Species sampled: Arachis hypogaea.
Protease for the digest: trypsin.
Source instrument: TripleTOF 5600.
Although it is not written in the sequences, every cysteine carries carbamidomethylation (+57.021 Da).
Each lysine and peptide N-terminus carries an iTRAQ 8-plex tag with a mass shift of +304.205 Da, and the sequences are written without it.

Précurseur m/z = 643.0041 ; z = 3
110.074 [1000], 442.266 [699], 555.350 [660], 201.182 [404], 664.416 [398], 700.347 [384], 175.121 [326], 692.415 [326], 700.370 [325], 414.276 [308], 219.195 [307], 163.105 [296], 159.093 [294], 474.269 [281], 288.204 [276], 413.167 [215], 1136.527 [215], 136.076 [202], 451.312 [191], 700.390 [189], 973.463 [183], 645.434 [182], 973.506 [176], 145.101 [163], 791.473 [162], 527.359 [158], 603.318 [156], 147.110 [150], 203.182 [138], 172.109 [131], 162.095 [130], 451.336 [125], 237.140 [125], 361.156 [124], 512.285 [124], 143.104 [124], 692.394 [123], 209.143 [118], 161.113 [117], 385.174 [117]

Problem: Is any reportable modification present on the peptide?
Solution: No.

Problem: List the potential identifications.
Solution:
1. HLHVYSWPEGELR | secure, 99%

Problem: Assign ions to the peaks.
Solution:
- y_1 +R, 175.121
- y_2 +L, 288.204
- y_4 +GE, 474.269
- y_5 +E, 603.318
- y_6 +P, 700.370
- y_8 +SW, 973.463
- y_9 +Y, 1136.527
- b_1 +H, 442.266
- b_2 +L, 555.350
- b_3 +H, 692.415
- b_4 +V, 791.473
- b_6-18^2, 512.285
- a_1, 414.276
- a_2, 527.359
- a_3, 664.416
- int PEGE, 413.167
- imm(H), 110.074
- imm(Y), 136.076
- imm(W), 159.093

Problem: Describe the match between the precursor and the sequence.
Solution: -7.8 ppm, based on a calculated m/z of 643.0091.

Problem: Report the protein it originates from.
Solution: Selenium-binding protein (Ahy_B03g068764, A0A445AAR7), residues 248 to 260 (not unique: other genes encoding it, 1).

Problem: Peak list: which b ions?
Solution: b1, b2, b3 and b4.